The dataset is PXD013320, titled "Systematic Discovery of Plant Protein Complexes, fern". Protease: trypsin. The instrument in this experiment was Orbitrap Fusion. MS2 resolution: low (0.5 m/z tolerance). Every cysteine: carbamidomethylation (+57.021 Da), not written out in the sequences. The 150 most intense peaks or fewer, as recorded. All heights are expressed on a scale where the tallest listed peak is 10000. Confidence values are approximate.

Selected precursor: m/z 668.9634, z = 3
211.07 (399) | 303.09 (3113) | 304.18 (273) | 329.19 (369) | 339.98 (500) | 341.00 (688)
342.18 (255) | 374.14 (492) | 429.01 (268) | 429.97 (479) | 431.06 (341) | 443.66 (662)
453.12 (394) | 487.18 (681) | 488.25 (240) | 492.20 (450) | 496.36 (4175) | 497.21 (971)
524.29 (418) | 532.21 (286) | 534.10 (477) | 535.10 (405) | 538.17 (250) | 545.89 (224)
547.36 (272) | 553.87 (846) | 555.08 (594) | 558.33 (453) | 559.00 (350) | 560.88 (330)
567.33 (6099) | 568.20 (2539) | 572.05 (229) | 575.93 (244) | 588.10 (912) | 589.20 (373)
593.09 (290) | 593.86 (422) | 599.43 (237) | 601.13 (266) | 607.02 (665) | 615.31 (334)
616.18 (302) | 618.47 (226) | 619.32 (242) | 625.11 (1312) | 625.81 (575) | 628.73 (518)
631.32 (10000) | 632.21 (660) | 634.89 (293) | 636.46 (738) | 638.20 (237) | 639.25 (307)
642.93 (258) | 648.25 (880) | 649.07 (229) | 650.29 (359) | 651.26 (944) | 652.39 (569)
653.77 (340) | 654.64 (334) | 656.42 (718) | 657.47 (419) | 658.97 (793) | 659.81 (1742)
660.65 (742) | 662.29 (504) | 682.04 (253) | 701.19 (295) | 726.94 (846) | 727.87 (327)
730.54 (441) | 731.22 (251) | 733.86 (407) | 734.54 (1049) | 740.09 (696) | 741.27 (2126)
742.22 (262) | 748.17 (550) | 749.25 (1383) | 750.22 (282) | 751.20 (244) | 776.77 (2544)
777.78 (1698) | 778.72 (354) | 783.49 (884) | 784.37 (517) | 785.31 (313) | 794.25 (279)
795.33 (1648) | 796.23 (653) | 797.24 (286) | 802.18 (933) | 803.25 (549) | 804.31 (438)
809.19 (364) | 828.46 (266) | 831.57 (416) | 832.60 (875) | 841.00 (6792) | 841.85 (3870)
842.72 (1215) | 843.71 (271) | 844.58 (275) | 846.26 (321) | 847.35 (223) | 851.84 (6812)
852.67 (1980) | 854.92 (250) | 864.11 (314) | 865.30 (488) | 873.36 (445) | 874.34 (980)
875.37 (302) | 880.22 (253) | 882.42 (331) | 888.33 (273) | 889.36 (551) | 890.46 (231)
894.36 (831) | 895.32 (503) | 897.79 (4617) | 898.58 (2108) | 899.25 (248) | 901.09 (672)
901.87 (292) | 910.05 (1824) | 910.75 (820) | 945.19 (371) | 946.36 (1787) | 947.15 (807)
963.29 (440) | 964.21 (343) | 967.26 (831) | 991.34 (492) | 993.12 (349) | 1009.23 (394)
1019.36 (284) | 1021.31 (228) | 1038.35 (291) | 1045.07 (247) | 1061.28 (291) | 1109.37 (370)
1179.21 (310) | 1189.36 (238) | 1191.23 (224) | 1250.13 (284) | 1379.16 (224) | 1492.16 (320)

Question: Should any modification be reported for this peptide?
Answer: The answer is no.

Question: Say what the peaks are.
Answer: 211.07 is b(2), 303.09 is y(2), 496.36 is a(5), 524.29 is b(5), 547.36 is y(4), 631.32 is y(15)³⁺, 648.25 is y(10)²⁺, 662.29 is y(5), 741.27 is y(11)²⁺, 749.25 is y(6), 750.22 is y(6) M+1, 776.77 is y(12)²⁺, 832.60 is y(13)-H2O²⁺, 841.00 is y(13)²⁺, 851.84 is b(14)²⁺, 873.36 is b(7), 897.79 is y(14)²⁺, 946.36 is y(15)²⁺

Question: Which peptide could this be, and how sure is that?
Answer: LPLEAWYMDHSDEDQR
How sure: secure, 99%

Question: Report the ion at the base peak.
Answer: m/z 631.32: y(15)³⁺, the last 15 residues (PLEAWYMDHSDEDQR), charge 3+.

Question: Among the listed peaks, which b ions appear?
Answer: b2, b5, b7 and b14.

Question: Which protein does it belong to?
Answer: Acireductone dioxygenase (KP509_20G035400, A0A8T2SEE5), residues 8 to 23.